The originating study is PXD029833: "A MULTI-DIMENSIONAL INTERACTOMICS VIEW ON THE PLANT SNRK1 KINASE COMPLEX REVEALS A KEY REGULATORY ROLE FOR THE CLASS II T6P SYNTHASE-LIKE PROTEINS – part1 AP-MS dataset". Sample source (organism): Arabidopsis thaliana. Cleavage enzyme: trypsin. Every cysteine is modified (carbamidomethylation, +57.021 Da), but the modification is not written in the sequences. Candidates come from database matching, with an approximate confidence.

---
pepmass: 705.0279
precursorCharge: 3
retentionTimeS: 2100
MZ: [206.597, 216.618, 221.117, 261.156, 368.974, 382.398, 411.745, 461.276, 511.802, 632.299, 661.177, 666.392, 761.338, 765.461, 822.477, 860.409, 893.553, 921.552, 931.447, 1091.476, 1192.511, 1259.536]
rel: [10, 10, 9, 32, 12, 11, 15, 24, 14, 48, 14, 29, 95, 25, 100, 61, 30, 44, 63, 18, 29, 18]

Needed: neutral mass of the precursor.
First m/z − 1.00728, then × 3: 2112.062 Da.

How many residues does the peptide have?
Its length is 20 residues.

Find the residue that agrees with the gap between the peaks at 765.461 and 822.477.
A difference of 57.016 is observed; it matches glycine (G), residue mass 57.021.

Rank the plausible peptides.
VIRPAEVGVTCAVENQEGGK
Reliability: 0.99

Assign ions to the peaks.
y3 261.156
b8^2 411.745
b9^2 461.276
b10^2 511.802
y6 632.299
b6 666.392
y7 761.338
b7 765.461
b8 822.477
y8 860.409
a9 893.553
b9 921.552
y9 931.447
y10 1091.476

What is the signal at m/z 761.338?
Peak m/z 761.338 -> y7: the last 7 residues (ENQEGGK), charge 1+.

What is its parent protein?
GrpE protein homolog 1, mitochondrial (Mge1, Q9FLP3), residues 279 to 298; number of other genes with the same peptide: 3.

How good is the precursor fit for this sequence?
Compared with the calculated m/z (705.0284), the error amounts to -0.7 ppm.

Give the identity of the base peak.
The peak at m/z 822.477 belongs to b8, i.e. the first 8 residues (VIRPAEVG), charge 1+.